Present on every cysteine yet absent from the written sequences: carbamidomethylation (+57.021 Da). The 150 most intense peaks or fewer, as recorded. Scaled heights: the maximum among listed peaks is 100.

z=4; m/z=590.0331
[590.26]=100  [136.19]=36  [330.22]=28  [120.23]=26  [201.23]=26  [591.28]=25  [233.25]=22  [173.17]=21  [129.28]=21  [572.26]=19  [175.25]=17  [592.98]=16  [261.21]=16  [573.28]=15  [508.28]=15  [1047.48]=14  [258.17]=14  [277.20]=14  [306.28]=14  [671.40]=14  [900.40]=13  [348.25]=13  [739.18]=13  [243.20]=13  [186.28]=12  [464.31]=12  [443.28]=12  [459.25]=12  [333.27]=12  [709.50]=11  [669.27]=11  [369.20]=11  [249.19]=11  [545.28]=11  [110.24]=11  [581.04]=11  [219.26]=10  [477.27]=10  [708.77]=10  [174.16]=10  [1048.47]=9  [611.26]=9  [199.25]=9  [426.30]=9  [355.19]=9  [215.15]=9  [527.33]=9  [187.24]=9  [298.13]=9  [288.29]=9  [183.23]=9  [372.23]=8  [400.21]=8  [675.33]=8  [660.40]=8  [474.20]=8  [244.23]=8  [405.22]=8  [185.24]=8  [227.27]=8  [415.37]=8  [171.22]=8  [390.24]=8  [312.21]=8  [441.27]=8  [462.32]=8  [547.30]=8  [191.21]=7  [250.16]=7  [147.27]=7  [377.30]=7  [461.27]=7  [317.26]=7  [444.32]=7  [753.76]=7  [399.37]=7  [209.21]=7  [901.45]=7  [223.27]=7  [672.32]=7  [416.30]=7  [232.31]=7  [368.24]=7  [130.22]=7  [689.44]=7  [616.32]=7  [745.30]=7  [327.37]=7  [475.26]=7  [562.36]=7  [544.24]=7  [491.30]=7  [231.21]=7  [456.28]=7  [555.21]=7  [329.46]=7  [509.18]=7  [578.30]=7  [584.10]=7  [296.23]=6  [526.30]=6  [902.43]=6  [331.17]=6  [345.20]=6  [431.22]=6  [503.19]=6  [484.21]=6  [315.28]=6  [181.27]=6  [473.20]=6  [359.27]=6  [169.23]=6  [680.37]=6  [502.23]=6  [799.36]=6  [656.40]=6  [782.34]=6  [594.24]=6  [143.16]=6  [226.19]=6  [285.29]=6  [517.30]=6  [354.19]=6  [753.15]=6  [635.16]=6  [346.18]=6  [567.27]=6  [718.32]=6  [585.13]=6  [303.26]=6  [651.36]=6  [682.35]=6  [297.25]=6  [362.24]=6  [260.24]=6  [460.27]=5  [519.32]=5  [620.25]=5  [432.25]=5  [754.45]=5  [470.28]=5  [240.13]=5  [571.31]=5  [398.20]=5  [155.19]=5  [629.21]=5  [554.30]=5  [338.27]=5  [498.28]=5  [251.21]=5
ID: KSTM[+15.9949]M[+15.9949]AGLSYAHFTQYGYLR
ID confidence: 0.99
Elemental formula: C105H157N27O31S2
Calculated monoisotopic mass: 2356.0980 Da
Precursor mass error: +2.2 ppm
Intensity explained: 17%
Backbone bonds with an ion: 12 of 19
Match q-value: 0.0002
Taxon: Escherichia coli
Observed mass: 2356.103 Da
Residues the ladder does not order: K1-T3, L8-H12, G17-Y18
Peak labels: immonium F (120.23) | immonium Y (136.19) | y1 (175.25) | y2 (288.29) | b5++ (306.28) | b3 (317.26) | b4 (464.31) | y4 (508.28) | y4 M+1 (509.18) | b5 (611.26) | y5 (671.40) | y5 M+1 (672.32) | b6 (682.35) | b7 (739.18) | y6 (799.36) | y7 (900.40) | y7 M+1 (901.45) | y8 (1047.48) | y8 M+1 (1048.47)

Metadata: The biological source of the sample is Escherichia coli. Proteolysis: trypsin. The mass spectrometer used was Orbitrap Fusion Lumos, with HCD as the fragmentation method. Expect fragment mass errors of up to 0.5 m/z.